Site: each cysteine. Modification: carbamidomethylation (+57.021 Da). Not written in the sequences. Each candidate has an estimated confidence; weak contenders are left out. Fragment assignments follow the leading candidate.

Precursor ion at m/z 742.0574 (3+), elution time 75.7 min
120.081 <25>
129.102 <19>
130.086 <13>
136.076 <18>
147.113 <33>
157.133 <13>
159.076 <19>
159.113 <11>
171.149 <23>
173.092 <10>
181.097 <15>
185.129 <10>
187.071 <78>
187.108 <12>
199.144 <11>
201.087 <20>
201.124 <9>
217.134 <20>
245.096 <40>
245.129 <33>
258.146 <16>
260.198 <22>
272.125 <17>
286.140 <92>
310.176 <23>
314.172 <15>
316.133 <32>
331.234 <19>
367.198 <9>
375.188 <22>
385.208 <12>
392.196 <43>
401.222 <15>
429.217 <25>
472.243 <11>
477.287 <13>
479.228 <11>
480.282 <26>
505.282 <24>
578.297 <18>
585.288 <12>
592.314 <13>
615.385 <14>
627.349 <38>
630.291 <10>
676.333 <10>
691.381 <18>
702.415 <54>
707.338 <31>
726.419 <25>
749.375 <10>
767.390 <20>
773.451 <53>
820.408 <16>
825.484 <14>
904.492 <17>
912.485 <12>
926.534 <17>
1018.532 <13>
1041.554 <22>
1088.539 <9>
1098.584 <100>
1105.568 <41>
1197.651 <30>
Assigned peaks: 147.113: y1; 260.198: y2; 331.234: y3; 615.385: y6; 702.415: y7; 773.451: y8; 904.492: y9; 1018.532: y10; 1105.568: y11; 767.390: y15^2; 187.108: b2; 578.297: b5; 691.381: b6; 129.102: y1-18; 130.086: y1-17; 1088.539: y11-17; 159.113: a2; 316.133: int. PM(+15.99)A; 392.196: int. PFF; 429.217: int. IPM(+15.99)A; 479.228: int. SPFF; 505.282: int. PFFI; 630.291: int. PM(+15.99)AISN; 120.081: immonium F
Proposed sequence: VSPFFIPM(+15.99)AISNMASGNIAIK 99%
PTMs: oxidation on M8; Molecular formula: C101H162N24O28S2; Theoretical neutral mass: 2223.1432 Da; Backbone bonds with an ion: 12 of 20; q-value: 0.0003; Taxon: Dehalobacter restrictus; Observed mass: 2223.150 Da
Probable co-eluting peptide: EAALAELLPM(+15.99)QEGDFYGILK (3+), giving 201.087: b2; 272.125: b3; 385.208: b4; 585.288: b6; 912.485: y8

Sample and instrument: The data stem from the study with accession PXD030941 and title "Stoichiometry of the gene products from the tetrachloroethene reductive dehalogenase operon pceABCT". The sample was taken from Dehalobacter restrictus. Cell-free extracts and soluble and membrane fractions from cultures grown on H2 with tetrachloroethene were analysed by discovery shotgun proteomics. These runs guided peptide selection for a targeted, heavy-peptide quantification. Digestion was done with trypsin. Acquisition: HCD on Orbitrap Exploris 480.